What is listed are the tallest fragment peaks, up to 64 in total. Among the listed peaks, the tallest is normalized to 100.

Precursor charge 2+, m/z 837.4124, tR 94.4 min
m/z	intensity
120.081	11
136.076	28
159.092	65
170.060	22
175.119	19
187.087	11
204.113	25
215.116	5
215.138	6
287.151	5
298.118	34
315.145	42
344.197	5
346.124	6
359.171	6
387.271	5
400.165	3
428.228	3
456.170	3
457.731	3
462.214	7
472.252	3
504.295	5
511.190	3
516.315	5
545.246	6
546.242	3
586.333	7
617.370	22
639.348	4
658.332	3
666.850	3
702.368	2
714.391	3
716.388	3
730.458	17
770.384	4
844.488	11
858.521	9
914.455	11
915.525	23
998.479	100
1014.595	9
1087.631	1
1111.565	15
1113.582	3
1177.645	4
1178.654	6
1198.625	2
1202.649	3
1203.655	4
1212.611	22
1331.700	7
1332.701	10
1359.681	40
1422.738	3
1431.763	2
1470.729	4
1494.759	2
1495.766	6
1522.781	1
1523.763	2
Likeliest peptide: WQFTLPMMSTLYR (prob. 99%)
Monoisotopic mass: 1672.8106 Da
Mass error: -0.2 ppm
Explained intensity: 58%
Backbone bonds with an ion: 7 of 12
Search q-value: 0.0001
Species: Mus musculus
Annotation:
120.081	11	imm F
136.076	28	imm Y
159.092	65	imm W
170.060	22	unknown
175.119	19	y(1)+
187.087	11	unknown
204.113	25	unknown
215.116	5	unknown
215.138	6	internal-TL
287.151	5	a(2)+
298.118	34	b(2)-NH3+
315.145	42	b(2)+
344.197	5	unknown
346.124	6	unknown
359.171	6	unknown
387.271	5	unknown
400.165	3	unknown
428.228	3	unknown
456.170	3	unknown
457.731	3	unknown
462.214	7	b(3)+
472.252	3	unknown
504.295	5	unknown
511.190	3	unknown
516.315	5	unknown
545.246	6	b(4)-H2O+
546.242	3	unknown
586.333	7	unknown
617.370	22	unknown
639.348	4	y(5)+
658.332	3	b(5)-H2O+
666.850	3	unknown
702.368	2	unknown
714.391	3	unknown
716.388	3	unknown
730.458	17	unknown
770.384	4	y(6)+
844.488	11	unknown
858.521	9	unknown
914.455	11	unknown
915.525	23	unknown
998.479	100	y(8)+
1014.595	9	unknown
1087.631	1	unknown
1111.565	15	y(9)+
1113.582	3	unknown
1177.645	4	unknown
1178.654	6	unknown
1198.625	2	unknown
1202.649	3	unknown
1203.655	4	unknown
1212.611	22	y(10)+
1331.700	7	unknown
1332.701	10	unknown
1359.681	40	y(11)+
1422.738	3	unknown
1431.763	2	unknown
1470.729	4	unknown
1494.759	2	unknown
1495.766	6	unknown
1522.781	1	unknown
1523.763	2	unknown
Probable second peptide in the scan: RLAYLLQQTDEYVANLTELVR/3 at m/z 836.78, with 387.271 y(3)+, 504.295 b(4)+, 516.315 y(4)+, 730.458 b(6)+, 844.488 y(7)+, 858.521 b(7)+, 915.525 y(8)+, 1014.595 y(9)+, 1087.631 b(9)+, 1202.649 b(10)+, 1331.700 b(11)+, 1494.759 b(12)+, 1522.781 y(13)+

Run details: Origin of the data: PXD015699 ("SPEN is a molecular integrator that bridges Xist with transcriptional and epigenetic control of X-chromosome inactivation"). Biological source: Mus musculus. The study asks how the Xist-binding protein SPEN mediates gene silencing during X-chromosome loss of activity in mouse embryos and embryonic stem cells. Proteomics after GFP-trap pull-down from nuclear extracts was used to identify protein partners of SPEN's SPOC domain. Sample conditions: material: nuclear extract; extract: GFP-trap immunoprecipitate. The digestion used trypsin. How were the spectra acquired? On Q Exactive HF-X, using HCD.